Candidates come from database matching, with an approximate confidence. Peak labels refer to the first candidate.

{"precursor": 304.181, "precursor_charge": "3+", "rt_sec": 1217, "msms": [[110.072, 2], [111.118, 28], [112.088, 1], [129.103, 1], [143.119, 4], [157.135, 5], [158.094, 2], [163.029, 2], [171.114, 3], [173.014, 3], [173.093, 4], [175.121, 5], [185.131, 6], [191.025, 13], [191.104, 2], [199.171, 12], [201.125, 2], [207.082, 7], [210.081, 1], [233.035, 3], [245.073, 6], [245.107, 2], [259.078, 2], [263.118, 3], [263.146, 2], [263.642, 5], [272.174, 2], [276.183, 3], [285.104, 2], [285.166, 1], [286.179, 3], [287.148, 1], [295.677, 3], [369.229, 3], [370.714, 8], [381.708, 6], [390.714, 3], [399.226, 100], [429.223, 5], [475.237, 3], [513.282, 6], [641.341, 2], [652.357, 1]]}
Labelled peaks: y(1) +R 175.121, y(2) +P 272.174, y(3) +P 369.229, y(5) +GS 513.282, y(7)++ +AR 370.714, y(8)++ +G 399.226, b(2) +LG 171.114, y(1)-NH3 158.094, y(6)-NH3 652.357, y(8)-NH3++ 390.714, b(6)-NH3++ 263.146, a(2) 143.119, imm. R-NH3 112.088
Matches:
1. LGARGSPPR: 99%
PTMs: none | Share of listed intensity explained: 50% | Bonds covered: 6 of 8 | From protein: Kelch domain-containing protein 9 (KLHDC9, Q8NEP7) | Order taken from the database: A3-R4, G5-S6

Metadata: Origin (species): Homo sapiens. Digest: trypsin. Peptide fragmentation: HCD.